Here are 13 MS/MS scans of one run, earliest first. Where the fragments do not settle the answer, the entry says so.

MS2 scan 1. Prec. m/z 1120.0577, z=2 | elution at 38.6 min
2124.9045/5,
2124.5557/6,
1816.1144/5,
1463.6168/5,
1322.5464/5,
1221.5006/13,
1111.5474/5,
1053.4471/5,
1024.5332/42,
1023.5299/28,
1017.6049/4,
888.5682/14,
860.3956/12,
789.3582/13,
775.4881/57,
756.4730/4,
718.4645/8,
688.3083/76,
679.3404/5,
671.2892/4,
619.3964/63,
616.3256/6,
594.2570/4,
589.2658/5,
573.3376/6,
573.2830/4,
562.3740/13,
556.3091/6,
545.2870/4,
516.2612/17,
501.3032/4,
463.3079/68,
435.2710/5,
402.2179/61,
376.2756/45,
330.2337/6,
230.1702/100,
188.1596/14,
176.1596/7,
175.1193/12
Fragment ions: y1 376.2756, y2 463.3079, y3 562.3740, y4 619.3964, y5 718.4645, y6 775.4881, y7 888.5682, y8 1017.6049, b2 402.2179, b3 516.2612, b4 573.2830, b5 688.3083, b6 789.3582, b7 860.3956, b10 1221.5006, b12 1463.6168, b5-NH3 671.2892, a4 545.2870, intact tag 230.1702
Best candidate: (+229.16)-GDNGDTAC(+57.02)SNEIGVGVSK(+229.16) picked at isotope +1, probability 0.99

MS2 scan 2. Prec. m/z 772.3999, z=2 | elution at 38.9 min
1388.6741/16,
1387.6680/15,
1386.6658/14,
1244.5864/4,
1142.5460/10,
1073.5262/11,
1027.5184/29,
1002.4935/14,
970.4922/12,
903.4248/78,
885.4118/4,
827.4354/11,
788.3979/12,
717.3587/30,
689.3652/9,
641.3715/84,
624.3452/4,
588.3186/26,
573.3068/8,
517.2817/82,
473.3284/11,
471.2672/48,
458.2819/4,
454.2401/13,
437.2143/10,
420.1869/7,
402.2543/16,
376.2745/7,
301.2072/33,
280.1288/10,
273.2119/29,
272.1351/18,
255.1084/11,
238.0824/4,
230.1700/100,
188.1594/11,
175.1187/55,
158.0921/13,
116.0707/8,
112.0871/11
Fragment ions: y1 175.1187, y4 471.2672, y6 641.3715, y8 827.4354, y10 1027.5184, b1 301.2072, b2 402.2543, b3 517.2817, b4 588.3186, b5 717.3587, b6 788.3979, b7 903.4248, b8 1002.4935, b9 1073.5262, b10 1142.5460, y1-NH3 158.0921, y2-NH3 272.1351, y4-NH3 454.2401, y6-NH3 624.3452, b7-H2O 885.4118, a1 273.2119, a5 689.3652, immonium R-NH3 112.0871, intact tag 230.1700
Best candidate: (+229.16)-ATDAEADVAS(-18.01)LNR, probability 0.90

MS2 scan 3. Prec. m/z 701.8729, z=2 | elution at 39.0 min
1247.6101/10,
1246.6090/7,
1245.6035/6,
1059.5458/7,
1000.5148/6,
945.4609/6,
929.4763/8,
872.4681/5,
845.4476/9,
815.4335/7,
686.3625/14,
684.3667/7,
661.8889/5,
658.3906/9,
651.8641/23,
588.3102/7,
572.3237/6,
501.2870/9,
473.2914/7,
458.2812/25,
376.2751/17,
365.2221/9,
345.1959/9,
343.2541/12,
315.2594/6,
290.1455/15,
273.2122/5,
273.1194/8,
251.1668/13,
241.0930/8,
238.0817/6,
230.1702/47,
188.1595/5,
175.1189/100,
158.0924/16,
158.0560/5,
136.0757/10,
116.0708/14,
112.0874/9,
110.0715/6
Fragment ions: y1 175.1189, y2 290.1455, y5 588.3102, y7 945.4609, b1 343.2541, b2 458.2812, b4 815.4335, b5 929.4763, b6 1000.5148, y1-NH3 158.0924, y2-NH3 273.1194, a1 315.2594, a3 658.3906, immonium R-NH3 112.0874, intact tag 230.1702
Best candidate: (+229.16)-LDK(+100.02)ENAIDR, probability 0.45 / (+229.16)-LDK(+100.02)ENALDR, probability 0.45

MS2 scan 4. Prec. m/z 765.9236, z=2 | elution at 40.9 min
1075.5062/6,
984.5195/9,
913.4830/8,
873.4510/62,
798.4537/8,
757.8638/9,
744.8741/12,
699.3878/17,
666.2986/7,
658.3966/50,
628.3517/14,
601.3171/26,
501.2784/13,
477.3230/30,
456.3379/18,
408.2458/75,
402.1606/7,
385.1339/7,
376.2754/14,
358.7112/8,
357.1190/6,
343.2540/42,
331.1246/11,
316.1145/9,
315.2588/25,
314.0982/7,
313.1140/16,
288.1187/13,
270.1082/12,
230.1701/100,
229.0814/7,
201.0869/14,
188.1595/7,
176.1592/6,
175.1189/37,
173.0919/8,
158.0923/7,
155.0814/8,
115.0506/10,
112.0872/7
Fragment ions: y1 376.2754, y2 477.3230, y6 873.4510, y8 1075.5062, b1 343.2540, b2 456.3379, b4 658.3966, a1 315.2588, internal D(-18.01)DT 314.0982, intact tag 230.1701
Best candidate: (+229.16)-ILSDPSD(-18.01)DTK(+229.16), probability 0.35 / (+229.16)-ILSDPSDD(-18.01)TK(+229.16), probability 0.35 / (+229.16)-ILSDPS(-18.01)DDTK(+229.16), probability 0.15

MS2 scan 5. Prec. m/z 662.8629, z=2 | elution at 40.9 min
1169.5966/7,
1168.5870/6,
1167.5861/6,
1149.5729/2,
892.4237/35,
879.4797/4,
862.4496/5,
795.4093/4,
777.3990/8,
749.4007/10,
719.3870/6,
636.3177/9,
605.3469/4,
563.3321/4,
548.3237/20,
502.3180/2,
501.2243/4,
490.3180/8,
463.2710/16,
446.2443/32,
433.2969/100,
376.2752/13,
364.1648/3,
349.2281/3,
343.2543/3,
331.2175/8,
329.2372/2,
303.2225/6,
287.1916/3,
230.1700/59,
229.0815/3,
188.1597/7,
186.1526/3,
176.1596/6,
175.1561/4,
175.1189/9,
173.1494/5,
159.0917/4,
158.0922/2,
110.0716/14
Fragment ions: y1 376.2752, y2 433.2969, y3 548.3237, y5 879.4797, b1 331.2175, b2 446.2443, b4 777.3990, b5 892.4237, y5-NH3 862.4496, a1 303.2225, a3 636.3177, a4 749.4007, immonium W 159.0917, intact tag 230.1700
Best candidate: (+229.16)-TDW(+31.99)LDGK(+229.16), probability 0.90

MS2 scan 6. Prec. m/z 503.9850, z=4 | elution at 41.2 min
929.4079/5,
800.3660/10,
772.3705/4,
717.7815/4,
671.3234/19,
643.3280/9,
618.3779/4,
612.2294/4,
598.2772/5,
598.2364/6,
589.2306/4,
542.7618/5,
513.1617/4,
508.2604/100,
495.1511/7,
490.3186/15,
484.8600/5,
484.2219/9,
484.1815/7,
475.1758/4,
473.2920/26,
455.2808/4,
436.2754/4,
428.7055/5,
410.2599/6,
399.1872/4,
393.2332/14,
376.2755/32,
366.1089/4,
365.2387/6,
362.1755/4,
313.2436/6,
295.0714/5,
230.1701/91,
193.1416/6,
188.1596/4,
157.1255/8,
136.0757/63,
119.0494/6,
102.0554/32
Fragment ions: y1 376.2755, y2 490.3186, y4 618.3779, y8^2 542.7618, b1 393.2332, b2 508.2604, b3 671.3234, b4 800.3660, b5 929.4079, y2-NH3 473.2920, y7-H2O^2 484.2219, y9-H2O^2 598.2772, a1 365.2387, a3 643.3280, a4 772.3705, immonium E 102.0554, immonium Y 136.0757, intact tag 230.1701
Best candidate: (+229.16)-YDYEEVEAEGANK(+229.16) + a calcium ion in place of two protons (+37.947 Da) (site open), probability 0.90

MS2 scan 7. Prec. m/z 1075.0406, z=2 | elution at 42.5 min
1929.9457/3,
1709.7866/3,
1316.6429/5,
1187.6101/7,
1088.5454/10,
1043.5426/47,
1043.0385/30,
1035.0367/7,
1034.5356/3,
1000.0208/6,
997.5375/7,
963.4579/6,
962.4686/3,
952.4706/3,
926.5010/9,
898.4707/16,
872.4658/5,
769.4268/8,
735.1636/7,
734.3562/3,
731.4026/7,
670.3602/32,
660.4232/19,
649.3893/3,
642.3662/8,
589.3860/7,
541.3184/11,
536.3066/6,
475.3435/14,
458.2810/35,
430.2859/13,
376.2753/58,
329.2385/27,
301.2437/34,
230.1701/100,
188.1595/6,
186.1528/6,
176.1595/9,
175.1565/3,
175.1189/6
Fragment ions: y1 376.2753, y2 475.3435, y3 589.3860, y4 660.4232, y6 872.4658, y8 1088.5454, y9 1187.6101, y10 1316.6429, b1 329.2385, b2 458.2810, b4 734.3562, b6 962.4686, b3-CH4SO 541.3184, b4-CH4SO 670.3602, b5-CH4SO 769.4268, b6-CH4SO 898.4707, b7-CH4SO 997.5375, a1 301.2437, a2 430.2859, parent-CH4SO^2 1043.0385, intact tag 230.1701, parent-CH4SO^2 iso1 1043.5426
Best candidate: (+229.16)-VEM(+15.99)EVEVSED(-18.01)DANVK(+229.16), probability 0.50 / (+229.16)-VEM(+15.99)EVEVSEDD(-18.01)ANVK(+229.16), probability 0.40

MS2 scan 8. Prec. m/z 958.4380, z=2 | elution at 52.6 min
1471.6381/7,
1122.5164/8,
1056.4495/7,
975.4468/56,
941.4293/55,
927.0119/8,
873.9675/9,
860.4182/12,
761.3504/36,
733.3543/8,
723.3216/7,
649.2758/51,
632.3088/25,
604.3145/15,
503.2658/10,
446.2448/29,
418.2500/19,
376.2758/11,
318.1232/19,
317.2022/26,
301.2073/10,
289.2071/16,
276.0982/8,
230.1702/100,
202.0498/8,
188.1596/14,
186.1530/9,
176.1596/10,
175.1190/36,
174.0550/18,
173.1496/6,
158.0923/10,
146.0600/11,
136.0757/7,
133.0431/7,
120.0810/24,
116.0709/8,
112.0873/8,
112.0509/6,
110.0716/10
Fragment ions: y1 175.1190, y5 723.3216, y7 941.4293, y8 1056.4495, b1 317.2022, b2 446.2448, b3 503.2658, b4 632.3088, b5 761.3504, b6 860.4182, b7 975.4468, b8 1122.5164, y1-NH3 158.0923, y2-NH3 318.1232, y4-NH3 649.2758, a1 289.2071, a2 418.2500, a4 604.3145, a5 733.3543, internal GW(+31.99) 276.0982, immonium R-NH3 112.0873, immonium F 120.0810, immonium C(cam) 133.0431, intact tag 230.1702
Best candidate: (+229.16)-SEGEEVDFAGW(+31.99)LC(+57.02)R, probability 0.85

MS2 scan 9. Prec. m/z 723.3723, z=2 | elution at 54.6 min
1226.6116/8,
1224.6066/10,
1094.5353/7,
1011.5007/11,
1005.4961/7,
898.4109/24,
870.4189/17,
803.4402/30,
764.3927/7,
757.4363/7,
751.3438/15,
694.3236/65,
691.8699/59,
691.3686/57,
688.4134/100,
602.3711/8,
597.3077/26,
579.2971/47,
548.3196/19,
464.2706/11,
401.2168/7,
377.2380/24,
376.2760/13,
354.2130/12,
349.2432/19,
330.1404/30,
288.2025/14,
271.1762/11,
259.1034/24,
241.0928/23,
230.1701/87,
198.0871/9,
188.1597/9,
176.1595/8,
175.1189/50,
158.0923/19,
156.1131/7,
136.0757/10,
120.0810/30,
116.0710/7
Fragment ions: y1 175.1189, y2 288.2025, y4 548.3196, b1 377.2380, b2 464.2706, b3 579.2971, b4 694.3236, b5 751.3438, b6 898.4109, b7 1011.5007, y1-NH3 158.0923, y2-NH3 271.1762, y6-CH4SO 688.4134, y7-CH4SO 803.4402, y9-CH4SO 1005.4961, b8-CH4SO 1094.5353, a1 349.2432, a6 870.4189, parent-CH4SO^2 691.3686, immonium F 120.0810, intact tag 230.1701, parent-CH4SO^2 iso1 691.8699
Best candidate: (+229.16)-FSDN(+0.98)GFLM(+15.99)IR, probability 0.90

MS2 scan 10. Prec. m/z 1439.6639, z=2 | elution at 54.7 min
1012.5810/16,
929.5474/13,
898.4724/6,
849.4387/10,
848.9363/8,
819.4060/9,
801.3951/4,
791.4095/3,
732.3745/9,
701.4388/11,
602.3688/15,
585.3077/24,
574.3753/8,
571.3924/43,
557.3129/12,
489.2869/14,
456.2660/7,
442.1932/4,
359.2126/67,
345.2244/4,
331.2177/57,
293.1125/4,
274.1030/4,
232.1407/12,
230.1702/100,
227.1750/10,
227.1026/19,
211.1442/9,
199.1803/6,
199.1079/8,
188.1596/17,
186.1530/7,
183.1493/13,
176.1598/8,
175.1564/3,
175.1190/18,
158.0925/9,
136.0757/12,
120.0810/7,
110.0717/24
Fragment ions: y1 175.1190, y2 232.1407, y3 345.2244, y5 571.3924, y10 1012.5810, b1 359.2126, b2 456.2660, b3 585.3077, b4 732.3745, b5 819.4060, y1-NH3 158.0925, b5-H2O 801.3951, a1 331.2177, a3 557.3129, a5 791.4095, internal PE-CO 199.1079, internal LL-CO 199.1803, internal PE 227.1026, internal LL 227.1750, internal EGS 274.1030, internal PATGD 442.1932, immonium F 120.0810, immonium Y 136.0757, intact tag 230.1702
Best candidate: (+229.16)-EPEFSYGC(+57.02)AEGSC(+57.02)YPATGDLLIGR, probability 0.90

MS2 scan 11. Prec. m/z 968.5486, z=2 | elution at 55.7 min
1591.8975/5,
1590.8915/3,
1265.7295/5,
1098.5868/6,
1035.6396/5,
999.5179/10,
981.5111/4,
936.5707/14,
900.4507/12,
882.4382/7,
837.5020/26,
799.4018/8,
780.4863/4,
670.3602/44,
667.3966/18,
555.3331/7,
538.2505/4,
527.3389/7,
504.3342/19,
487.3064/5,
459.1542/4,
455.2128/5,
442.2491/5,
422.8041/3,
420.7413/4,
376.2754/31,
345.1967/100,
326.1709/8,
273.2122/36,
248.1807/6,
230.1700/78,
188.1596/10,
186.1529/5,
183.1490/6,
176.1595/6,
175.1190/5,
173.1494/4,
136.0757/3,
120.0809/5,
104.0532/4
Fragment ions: none made
Best candidate: no reliable match

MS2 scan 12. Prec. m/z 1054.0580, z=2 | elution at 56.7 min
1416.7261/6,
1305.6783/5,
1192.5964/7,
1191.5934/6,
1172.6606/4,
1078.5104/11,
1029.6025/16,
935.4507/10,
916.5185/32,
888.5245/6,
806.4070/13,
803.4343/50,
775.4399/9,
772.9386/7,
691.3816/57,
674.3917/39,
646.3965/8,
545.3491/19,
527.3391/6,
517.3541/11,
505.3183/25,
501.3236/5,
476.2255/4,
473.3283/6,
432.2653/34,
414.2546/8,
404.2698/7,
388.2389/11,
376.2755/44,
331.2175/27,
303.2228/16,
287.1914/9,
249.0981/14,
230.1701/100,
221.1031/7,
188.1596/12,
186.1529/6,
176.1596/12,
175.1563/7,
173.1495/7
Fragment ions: y1 376.2755, y2 505.3183, y4 691.3816, y5 806.4070, y6 935.4507, y7 1078.5104, y8 1191.5934, b1 331.2175, b2 432.2653, b3 545.3491, b4 674.3917, b5 803.4343, b6 916.5185, b7 1029.6025, b8 1172.6606, b10 1416.7261, b2-H2O 414.2546, b3-H2O 527.3391, a1 303.2228, a2 404.2698, a3 517.3541, a4 646.3965, a5 775.4399, a6 888.5245, intact tag 230.1701, y8 iso1 1192.5964
Best candidate: (+229.16)-TTLEELLE(+14.02)EDGEEK(+229.16), probability 0.90

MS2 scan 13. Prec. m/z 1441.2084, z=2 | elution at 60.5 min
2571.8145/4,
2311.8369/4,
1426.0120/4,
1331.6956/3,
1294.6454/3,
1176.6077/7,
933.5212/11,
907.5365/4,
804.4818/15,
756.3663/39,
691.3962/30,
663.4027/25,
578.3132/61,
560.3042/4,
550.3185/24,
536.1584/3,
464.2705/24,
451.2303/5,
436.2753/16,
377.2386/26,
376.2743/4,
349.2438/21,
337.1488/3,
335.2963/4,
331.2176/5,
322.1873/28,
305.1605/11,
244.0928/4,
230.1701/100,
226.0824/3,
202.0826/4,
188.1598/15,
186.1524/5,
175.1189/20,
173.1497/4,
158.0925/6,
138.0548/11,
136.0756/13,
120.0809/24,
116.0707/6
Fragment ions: y1 175.1189, y2 322.1873, y3 451.2303, y6 756.3663, b1 377.2386, b2 464.2705, b3 578.3132, b4 691.3962, b5 804.4818, b6 933.5212, b8 1176.6077, y1-NH3 158.0925, y2-NH3 305.1605, b3-H2O 560.3042, a1 349.2438, a2 436.2753, a3 550.3185, a4 663.4027, internal SN 202.0826, internal EN-H2O 226.0824, internal EN 244.0928, immonium F 120.0809, immonium Y 136.0756, intact tag 230.1701
Best candidate: (+229.16)-FSNILENEFTVSGLTEDAAYEFR, probability 0.99

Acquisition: The sample derives from Mus musculus. The sample: strain: C57BL/6 background; material: tibialis anterior muscle; health: mixed: healthy and Duchenne muscular dystrophy models; time: 16 weeks of age; multiplexed genotypes: wild type, mdx, mdx52 (3 mice each); fraction: IEF fraction 12. Proteolysis: trypsin. Fragment spectra were generated by HCD and measured on Q Exactive.